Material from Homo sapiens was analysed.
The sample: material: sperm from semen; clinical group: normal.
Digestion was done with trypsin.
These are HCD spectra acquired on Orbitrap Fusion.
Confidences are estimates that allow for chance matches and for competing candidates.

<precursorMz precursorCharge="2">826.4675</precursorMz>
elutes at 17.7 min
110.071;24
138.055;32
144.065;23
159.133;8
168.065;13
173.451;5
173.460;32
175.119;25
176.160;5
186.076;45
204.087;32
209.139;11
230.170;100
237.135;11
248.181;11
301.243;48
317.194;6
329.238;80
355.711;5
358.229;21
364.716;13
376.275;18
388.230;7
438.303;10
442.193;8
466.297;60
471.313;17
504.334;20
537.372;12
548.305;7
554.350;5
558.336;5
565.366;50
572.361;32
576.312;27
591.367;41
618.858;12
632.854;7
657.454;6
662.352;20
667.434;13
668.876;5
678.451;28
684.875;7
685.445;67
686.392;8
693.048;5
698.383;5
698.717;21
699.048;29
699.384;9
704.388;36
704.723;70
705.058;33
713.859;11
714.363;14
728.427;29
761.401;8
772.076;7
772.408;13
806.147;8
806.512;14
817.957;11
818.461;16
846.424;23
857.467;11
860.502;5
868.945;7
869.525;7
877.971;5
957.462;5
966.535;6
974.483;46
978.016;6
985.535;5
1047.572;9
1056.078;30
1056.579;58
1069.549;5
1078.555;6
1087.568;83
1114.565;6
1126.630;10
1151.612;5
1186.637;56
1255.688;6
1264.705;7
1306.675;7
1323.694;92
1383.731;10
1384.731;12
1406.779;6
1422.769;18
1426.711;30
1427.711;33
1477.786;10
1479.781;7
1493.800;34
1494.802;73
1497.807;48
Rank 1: (tmt)-VHVIQC(cam)QGLAAAR, probability 99%
Modified residues: a TMT 6/10/11-plex tag on the N-terminus and carbamidomethylation on C6; Chemical formula: C68[13C]4H123N22[15N]O19S; Calculated monoisotopic mass: 1650.9191 Da; Precursor error: +0.8 ppm; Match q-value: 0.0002; Order not fixed by the main ion series: none
Fragment matches: 110.071 imm(H); 175.119 y1+; 230.170 intact tag; 301.243 a1+; 317.194 y3+; 329.238 b1+; 388.230 y4+; 438.303 a2+; 466.297 b2+; 537.372 a3+; 558.336 y6+; 565.366 b3+; 576.312 b8++; 632.854 b9++; 662.352 y12++; 678.451 b4+; 686.392 y7+; 806.512 b5+; 817.957 p-NH3++; 818.461 p-NH3++ iso1; 846.424 y8+; 957.462 y9-NH3+; 966.535 b6+; 974.483 y9+; 1087.568 y10+; 1151.612 b8+; 1186.637 y11+; 1264.705 b9+; 1306.675 y12-NH3+; 1323.694 y12+; 1406.779 b11+